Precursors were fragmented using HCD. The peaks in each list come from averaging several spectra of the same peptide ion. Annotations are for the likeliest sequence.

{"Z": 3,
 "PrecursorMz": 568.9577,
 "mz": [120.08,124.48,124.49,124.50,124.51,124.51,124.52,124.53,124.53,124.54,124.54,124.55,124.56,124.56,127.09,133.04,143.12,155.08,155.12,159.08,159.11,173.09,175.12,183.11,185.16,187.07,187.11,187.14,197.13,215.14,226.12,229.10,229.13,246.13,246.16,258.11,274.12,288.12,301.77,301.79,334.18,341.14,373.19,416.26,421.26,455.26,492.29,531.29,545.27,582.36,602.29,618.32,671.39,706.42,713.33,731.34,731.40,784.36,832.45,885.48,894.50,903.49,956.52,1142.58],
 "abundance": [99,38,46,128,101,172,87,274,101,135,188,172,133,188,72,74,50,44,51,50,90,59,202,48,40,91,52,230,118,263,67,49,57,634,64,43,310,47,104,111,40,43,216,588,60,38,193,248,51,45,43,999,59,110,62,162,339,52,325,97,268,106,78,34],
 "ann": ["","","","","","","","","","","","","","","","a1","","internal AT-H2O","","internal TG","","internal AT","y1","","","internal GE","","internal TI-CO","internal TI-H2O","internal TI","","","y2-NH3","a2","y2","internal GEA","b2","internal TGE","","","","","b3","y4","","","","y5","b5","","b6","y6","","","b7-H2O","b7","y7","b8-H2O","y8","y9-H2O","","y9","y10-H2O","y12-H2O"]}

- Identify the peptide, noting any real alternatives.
  C[+57.0215]LVATGEAATISDGLAR
Assignment confidence: 99%
Alternatives: none close